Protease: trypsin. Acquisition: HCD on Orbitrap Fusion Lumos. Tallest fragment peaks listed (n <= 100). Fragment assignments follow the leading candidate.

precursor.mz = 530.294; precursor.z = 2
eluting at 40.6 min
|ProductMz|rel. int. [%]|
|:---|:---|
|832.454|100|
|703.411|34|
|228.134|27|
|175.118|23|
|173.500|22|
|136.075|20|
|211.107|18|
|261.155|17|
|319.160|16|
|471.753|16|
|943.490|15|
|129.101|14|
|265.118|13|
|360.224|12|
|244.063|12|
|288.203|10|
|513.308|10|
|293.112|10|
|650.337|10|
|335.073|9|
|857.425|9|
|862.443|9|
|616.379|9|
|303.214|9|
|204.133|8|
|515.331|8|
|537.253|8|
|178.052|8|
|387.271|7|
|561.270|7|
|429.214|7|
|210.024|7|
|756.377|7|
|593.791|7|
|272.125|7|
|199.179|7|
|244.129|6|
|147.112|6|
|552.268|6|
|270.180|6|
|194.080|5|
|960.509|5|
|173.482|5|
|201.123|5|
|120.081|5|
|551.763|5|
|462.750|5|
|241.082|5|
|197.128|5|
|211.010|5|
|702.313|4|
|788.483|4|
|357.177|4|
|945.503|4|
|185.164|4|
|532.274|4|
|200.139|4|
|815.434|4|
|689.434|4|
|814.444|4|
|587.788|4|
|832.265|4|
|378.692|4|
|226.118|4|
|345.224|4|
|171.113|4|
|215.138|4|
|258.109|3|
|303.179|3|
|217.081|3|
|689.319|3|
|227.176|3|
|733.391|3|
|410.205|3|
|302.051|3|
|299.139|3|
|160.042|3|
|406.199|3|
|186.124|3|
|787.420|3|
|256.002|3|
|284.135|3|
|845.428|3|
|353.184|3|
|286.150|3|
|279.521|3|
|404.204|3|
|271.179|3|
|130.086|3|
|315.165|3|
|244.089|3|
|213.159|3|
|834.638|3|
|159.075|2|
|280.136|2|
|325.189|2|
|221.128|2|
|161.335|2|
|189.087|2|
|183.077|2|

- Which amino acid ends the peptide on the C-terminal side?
  Arginine [R].

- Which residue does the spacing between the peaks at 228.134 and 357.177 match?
  Gap of 129.043 observed, consistent with residue mass 129.043 for glutamate (E).

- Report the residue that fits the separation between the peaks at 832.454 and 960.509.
  It works out to 128.055, which fits glutamine (Q) (residue mass 128.059).

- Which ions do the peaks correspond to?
  y1 = 175.12; y2 = 288.20; y3 = 387.27; y4 = 515.33; y5 = 616.38; y6 = 703.41; y7 = 832.45; y8 = 960.51; b2 = 228.13; b3 = 357.18; y2-17 = 271.18; y7-18 = 814.44; y7-17 = 815.43; y8-17 = 943.49; y8-18^2+ = 471.75; b2-17 = 211.11; a2 = 200.14

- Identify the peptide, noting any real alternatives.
  VQESTQVLR (99%)

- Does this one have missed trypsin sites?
  None.

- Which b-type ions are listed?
  b2 and b3.